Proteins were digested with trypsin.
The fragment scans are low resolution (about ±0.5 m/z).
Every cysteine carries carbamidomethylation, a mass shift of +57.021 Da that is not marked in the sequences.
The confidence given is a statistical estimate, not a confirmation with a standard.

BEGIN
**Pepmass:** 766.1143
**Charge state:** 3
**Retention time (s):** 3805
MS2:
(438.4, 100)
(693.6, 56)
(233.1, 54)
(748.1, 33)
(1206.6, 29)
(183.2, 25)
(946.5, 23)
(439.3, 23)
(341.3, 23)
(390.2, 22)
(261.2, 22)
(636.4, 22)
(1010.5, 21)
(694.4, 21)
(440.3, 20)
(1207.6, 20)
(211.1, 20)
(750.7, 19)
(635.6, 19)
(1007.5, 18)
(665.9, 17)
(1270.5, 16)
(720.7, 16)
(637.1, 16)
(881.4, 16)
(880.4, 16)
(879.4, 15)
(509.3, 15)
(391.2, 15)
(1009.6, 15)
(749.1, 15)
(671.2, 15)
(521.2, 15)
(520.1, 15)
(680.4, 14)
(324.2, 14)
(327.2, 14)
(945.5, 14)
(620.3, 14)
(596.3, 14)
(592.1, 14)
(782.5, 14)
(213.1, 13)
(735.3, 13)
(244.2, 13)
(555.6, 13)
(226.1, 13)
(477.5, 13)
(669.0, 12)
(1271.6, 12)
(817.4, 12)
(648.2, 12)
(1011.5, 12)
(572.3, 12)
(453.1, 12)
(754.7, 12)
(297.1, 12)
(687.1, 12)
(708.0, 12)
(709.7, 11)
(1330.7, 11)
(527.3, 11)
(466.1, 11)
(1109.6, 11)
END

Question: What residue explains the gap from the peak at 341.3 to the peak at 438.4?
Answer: Gap of 97.1 observed, consistent with residue mass 97.1 for proline (P).

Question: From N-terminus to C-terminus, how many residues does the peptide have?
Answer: Number of residues: 24.

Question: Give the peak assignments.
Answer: b2 (213.1) | y2 (244.2) | y3-NH3 (324.2) | y3 (341.3) | y4 (438.4) | y4 13C (439.3) | y5 (509.3) | b6 (527.3) | y6 (596.3) | y13(2+) (665.9) | y7 (693.6) | y7 13C (694.4) | b15(2+) (709.7) | y9 (879.4) | y10 (1007.5) | y13 (1330.7)

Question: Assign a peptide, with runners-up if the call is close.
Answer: VLAATAPTAGIPILQSVPSAPPPK (99%)